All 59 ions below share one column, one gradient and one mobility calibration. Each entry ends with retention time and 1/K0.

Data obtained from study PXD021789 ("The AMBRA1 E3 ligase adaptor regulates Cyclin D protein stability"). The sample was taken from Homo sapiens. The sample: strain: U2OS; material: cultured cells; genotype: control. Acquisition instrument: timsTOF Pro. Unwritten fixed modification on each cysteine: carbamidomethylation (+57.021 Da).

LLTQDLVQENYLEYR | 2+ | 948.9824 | 25.0 min | 1.177
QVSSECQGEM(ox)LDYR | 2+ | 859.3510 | 10.4 min | 1.054
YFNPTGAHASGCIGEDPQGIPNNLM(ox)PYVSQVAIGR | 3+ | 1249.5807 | 26.8 min | 1.127
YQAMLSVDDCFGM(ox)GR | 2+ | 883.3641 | 20.9 min | 1.099
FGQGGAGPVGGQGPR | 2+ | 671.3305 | 9.3 min | 0.932
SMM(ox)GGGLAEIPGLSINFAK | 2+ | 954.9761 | 29.9 min | 1.153
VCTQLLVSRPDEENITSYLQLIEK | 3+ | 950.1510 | 32.7 min | 1.034
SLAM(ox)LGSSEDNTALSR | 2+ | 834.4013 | 15.5 min | 1.067
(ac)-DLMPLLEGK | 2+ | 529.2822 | 35.4 min | 0.876
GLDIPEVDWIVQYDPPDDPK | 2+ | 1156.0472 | 33.5 min | 1.258
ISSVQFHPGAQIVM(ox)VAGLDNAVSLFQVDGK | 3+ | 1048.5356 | 33.2 min | 1.085
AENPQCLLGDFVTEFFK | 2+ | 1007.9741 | 42.3 min | 1.181
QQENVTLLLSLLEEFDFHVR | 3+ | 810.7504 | 43.7 min | 1.045
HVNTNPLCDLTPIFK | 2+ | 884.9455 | 26.4 min | 1.112
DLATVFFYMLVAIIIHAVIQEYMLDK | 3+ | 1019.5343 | 47.6 min | 1.201
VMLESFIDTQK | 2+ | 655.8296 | 22.2 min | 0.975
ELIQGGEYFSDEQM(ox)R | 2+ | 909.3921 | 18.1 min | 1.109
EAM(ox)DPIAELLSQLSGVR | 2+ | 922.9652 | 40.3 min | 1.131
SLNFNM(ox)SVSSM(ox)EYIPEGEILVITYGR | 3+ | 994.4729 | 33.1 min | 1.177
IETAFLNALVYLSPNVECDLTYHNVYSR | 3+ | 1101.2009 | 37.6 min | 1.123
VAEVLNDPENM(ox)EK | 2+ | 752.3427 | 10.9 min | 0.995
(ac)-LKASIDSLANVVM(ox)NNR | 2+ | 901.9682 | 35.8 min | 1.118
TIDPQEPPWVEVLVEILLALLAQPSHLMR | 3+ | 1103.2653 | 47.3 min | 1.265
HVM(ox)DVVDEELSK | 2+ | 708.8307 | 12.7 min | 0.980
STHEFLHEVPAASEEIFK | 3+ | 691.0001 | 20.9 min | 0.861
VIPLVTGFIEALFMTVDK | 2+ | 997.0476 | 47.1 min | 1.198
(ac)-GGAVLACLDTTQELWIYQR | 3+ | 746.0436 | 45.7 min | 0.975
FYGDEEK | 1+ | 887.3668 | 4.1 min | 1.257
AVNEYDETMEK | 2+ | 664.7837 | 8.5 min | 0.948
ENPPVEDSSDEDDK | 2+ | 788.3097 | 5.0 min | 0.994
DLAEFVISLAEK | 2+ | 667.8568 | 37.3 min | 0.950
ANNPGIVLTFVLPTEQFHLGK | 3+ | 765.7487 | 34.3 min | 0.997
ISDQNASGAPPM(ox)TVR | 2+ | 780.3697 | 8.0 min | 1.008
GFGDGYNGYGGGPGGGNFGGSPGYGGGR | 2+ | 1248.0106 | 18.8 min | 1.235
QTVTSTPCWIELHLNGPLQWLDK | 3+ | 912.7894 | 35.0 min | 1.009
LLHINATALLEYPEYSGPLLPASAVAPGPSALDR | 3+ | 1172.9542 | 35.1 min | 1.160
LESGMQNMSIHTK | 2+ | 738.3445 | 11.1 min | 1.042
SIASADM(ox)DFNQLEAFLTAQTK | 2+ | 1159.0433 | 34.3 min | 1.265
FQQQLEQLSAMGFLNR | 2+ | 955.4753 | 28.3 min | 1.151
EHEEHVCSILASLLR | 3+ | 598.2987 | 26.3 min | 0.878
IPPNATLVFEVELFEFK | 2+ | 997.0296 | 39.2 min | 1.214
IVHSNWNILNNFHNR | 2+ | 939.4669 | 20.5 min | 1.145
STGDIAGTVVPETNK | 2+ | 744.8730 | 14.0 min | 1.028
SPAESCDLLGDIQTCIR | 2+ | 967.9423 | 24.8 min | 1.163
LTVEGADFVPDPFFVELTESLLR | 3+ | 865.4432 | 46.3 min | 0.984
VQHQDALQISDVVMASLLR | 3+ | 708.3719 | 33.1 min | 0.961
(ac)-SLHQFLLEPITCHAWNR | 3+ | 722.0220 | 28.8 min | 0.961
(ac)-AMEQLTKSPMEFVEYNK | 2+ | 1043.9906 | 20.0 min | 1.184
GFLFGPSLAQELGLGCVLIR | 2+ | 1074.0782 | 40.7 min | 1.242
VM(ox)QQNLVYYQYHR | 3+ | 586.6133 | 14.3 min | 0.865
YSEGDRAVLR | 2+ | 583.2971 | 23.2 min | 0.896
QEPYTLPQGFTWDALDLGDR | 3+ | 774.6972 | 32.7 min | 0.931
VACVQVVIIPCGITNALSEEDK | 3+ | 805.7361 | 30.9 min | 0.962
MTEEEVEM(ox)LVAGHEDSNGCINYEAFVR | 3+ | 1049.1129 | 28.3 min | 1.063
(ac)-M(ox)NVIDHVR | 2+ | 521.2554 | 13.5 min | 0.863
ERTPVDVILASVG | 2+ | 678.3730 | 29.3 min | 0.965
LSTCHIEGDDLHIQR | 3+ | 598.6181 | 14.0 min | 0.866
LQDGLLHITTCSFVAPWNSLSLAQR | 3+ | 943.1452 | 33.8 min | 1.029
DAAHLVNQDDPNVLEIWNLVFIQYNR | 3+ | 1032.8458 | 41.7 min | 1.051